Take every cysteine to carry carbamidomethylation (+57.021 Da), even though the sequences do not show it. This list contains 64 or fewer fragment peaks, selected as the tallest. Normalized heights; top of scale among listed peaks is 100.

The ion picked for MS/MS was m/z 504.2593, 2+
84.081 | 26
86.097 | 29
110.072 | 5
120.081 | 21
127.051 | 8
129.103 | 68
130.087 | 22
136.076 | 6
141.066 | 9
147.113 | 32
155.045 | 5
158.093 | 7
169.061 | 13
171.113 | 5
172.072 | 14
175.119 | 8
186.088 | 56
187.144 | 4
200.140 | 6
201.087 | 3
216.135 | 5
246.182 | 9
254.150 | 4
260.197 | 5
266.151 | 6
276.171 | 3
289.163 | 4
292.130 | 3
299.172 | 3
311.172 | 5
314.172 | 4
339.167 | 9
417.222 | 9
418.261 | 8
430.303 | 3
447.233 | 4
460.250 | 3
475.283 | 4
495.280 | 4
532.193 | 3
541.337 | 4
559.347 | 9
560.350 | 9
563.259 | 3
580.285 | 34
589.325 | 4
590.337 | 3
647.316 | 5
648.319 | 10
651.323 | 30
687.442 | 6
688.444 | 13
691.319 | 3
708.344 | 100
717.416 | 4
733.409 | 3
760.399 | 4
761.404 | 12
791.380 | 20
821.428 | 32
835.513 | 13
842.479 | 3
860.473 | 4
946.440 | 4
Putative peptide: unknown

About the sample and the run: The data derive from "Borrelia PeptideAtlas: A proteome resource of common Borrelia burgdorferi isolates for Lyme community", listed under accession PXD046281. This sample is of Borreliella burgdorferi origin. Conditions of this sample: run type: fraction series; strain: B31-5A4; extract: total proteome, high pH reversed-phase fractionation; fraction: fraction 6.